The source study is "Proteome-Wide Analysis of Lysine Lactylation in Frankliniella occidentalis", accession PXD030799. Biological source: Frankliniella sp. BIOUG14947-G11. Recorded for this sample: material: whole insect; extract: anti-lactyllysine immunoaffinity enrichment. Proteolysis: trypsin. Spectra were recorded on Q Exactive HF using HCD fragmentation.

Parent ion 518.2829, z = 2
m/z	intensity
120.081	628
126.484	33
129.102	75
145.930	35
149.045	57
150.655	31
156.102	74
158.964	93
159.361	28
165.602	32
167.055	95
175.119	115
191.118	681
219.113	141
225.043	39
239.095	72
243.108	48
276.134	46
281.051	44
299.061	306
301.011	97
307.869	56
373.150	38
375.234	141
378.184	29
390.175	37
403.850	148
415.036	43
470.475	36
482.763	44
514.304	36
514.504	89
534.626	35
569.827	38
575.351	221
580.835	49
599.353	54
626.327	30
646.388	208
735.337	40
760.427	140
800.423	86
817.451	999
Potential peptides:
- AFGNAK[+72.0211]TVR [fairly confident]
Elemental formula: C45H74N14O14
Calculated mass: 1034.5509 Da
Precursor error: +0.3 ppm
Intensity explained: 67%
Backbone bonds with an ion: 7 of 8
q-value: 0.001
Order not shown by the fragments: T7-V8
Fragment ions:
F immonium 120.08
y1+ 175.12
a2+ 191.12
b2+ 219.11
int. GNA 243.11
b3+ 276.13
b4-NH3+ 373.15
y3+ 375.23
b4+ 390.18
y8++ 482.76
y4+ 575.35
y5+ 646.39
y6+ 760.43
y7-NH3+ 800.42
y7+ 817.45